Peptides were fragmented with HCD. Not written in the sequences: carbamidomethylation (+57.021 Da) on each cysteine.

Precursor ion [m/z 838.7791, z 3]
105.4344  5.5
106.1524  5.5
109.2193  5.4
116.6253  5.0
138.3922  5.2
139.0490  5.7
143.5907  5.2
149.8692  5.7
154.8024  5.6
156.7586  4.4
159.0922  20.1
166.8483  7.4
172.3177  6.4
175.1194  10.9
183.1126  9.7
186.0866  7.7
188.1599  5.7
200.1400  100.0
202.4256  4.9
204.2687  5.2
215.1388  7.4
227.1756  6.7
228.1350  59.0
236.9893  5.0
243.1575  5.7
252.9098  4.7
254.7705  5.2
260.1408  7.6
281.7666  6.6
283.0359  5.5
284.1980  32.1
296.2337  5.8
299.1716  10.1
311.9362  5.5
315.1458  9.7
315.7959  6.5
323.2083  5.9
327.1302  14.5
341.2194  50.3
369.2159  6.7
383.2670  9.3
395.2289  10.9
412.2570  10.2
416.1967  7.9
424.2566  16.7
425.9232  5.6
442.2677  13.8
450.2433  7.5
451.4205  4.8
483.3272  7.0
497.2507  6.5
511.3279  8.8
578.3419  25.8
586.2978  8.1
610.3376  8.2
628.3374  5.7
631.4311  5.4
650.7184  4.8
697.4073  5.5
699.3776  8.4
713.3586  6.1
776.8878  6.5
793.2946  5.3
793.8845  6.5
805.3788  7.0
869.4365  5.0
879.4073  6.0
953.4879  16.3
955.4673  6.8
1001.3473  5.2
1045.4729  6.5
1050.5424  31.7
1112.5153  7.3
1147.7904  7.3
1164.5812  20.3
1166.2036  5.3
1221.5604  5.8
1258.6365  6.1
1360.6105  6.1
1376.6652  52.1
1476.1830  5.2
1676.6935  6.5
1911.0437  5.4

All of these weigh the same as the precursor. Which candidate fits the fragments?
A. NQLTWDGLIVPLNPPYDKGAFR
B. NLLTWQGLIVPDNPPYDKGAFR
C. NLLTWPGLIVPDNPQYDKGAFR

Final answer: B, NLLTWQGLIVPDNPPYDKGAFR.

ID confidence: 99%
Ion assignments: y1 175.1194, y4 450.2433, y5 578.3419, y8 953.4879, y9 1050.5424, y10 1164.5812, y12 1376.6652, b2 228.1350, b3 341.2194, b4 442.2677, b3-18 323.2083, b4-18 424.2566, b5-18 610.3376, a2 200.1400, int(QG) 186.0866, int(LT) 215.1388, int(LL) 227.1756, int(GLI) 284.1980, int(QGL) 299.1716, int(WQ) 315.1458, int(PDN) 327.1302, int(GLIV) 383.2670, int(QGLI) 412.2570, int(TWQ) 416.1967, W immonium 159.0922